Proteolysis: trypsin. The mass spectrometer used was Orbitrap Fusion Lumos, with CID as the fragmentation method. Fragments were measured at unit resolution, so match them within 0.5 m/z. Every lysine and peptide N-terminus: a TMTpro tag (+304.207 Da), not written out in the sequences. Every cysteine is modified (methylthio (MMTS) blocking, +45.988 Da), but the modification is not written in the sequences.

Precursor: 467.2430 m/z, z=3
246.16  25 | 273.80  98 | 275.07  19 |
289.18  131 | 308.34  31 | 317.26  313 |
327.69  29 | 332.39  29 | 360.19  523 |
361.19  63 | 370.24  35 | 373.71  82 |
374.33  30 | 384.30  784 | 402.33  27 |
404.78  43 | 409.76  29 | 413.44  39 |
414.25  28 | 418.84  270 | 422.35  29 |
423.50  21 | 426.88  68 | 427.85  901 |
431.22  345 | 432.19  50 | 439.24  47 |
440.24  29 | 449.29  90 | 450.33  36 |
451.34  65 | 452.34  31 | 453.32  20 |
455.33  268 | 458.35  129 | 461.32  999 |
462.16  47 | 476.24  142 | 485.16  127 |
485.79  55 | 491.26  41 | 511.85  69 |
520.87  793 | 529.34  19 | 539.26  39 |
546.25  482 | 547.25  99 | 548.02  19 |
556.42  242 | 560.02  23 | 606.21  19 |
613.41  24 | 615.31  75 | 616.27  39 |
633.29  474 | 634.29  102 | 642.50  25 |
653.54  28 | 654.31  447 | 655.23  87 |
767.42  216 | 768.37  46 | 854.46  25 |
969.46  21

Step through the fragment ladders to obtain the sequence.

The precursor ion (m/z 467.2430, charge 3+) has a neutral mass of 1398.707 Da.

Beginning at water plus a proton (19.018), read the y ions from the C-terminus:
y2 289.18: +270.16 = a gap that could be N + R
y3 360.19: +71.01 = A
y4 431.22: +71.03 = A
y5 546.25: +115.03 = D
y6 633.29: +87.04 = S
From: last y ion; to: whole peptide (MH+); difference: 766.42 = a stretch that the mass alone does not identify

We read the b series from the N-terminus, starting from a proton (1.007):
b2 539.26: +538.25 = a gap that could be A + Y, or F + S, or H + P, or M(+15.99) + S, after taking off the terminal +304.21
b3 654.31: +115.05 = D
b4 767.42: +113.11 = L/I
b5 854.46: +87.04 = S
b6 969.46: +115.00 = D

These singly charged ions give only part of the sequence: [538.25 Da]DLSDAA[270.16 Da]. L = Leu or Ile.

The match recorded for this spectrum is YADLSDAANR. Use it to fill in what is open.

[+304.2071]-YA accounts for the 538.25 gap (calc. 538.308).
NR accounts for the 270.16 gap (calc. 270.144).
Its calculated mass is 1398.706 Da, and the precursor gives 1398.707.

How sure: 99%
Peak assignments:
mz,ion
273.80,y5(2+)
289.18,y2
317.26,y6(2+)
360.19,y3
361.19,y3 isotope
373.71,y7(2+)
384.30,b4(2+)
418.84,b5-H2O(2+)
427.85,b5(2+)
431.22,y4
432.19,y4 isotope
461.32,precursor-H2O(3+)
476.24,b6-H2O(2+)
485.16,b6(2+)
520.87,b7(2+)
539.26,b2
546.25,y5
547.25,y5 isotope
556.42,b8(2+)
613.41,b9(2+)
615.31,y6-H2O
633.29,y6
634.29,y6 isotope
654.31,b3
655.23,b3 isotope
767.42,b4
768.37,b4 isotope
854.46,b5
969.46,b6